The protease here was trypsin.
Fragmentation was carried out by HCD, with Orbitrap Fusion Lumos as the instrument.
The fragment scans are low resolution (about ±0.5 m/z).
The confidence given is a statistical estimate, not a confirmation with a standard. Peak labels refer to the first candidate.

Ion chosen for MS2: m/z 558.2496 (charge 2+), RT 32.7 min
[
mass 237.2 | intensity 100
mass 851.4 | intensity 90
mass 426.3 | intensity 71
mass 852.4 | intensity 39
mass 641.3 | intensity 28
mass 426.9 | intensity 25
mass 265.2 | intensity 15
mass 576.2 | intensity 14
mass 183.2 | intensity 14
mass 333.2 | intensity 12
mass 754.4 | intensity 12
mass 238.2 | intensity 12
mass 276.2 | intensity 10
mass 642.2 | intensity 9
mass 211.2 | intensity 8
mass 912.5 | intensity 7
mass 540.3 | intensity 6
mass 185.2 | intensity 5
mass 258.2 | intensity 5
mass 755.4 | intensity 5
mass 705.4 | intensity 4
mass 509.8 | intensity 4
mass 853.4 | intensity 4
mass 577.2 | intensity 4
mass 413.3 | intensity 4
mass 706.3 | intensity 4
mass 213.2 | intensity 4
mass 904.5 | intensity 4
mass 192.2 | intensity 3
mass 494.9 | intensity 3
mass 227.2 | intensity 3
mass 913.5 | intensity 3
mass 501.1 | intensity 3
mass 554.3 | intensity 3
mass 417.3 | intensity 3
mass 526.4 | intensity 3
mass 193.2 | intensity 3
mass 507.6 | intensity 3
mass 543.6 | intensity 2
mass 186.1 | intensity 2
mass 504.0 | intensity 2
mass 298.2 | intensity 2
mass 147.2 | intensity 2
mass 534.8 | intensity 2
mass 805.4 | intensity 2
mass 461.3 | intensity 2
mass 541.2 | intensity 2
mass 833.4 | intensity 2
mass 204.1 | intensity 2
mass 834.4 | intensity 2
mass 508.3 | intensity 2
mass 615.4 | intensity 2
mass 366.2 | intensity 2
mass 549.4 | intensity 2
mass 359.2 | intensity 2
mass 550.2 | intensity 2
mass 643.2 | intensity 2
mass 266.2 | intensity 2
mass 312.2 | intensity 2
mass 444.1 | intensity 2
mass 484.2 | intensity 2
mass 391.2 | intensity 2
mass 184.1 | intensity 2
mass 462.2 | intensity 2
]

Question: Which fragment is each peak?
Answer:
147.2 → y(1) +K
276.2 → y(2) +E
391.2 → y(3) +D
554.3 → y(4) +M[Dioxidation]
641.3 → y(5) +S
754.4 → y(6) +I
851.4 → y(7) +P
426.3 → y(7)^2+
265.2 → b(2) +TY
258.2 → y(2)-18
833.4 → y(7)-18
237.2 → a(2)
642.2 → y(5) M+1
755.4 → y(6) M+1
852.4 → y(7) M+1

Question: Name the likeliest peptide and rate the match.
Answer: TYPISM[Dioxidation]DEK, 90%

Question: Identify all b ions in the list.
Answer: b2.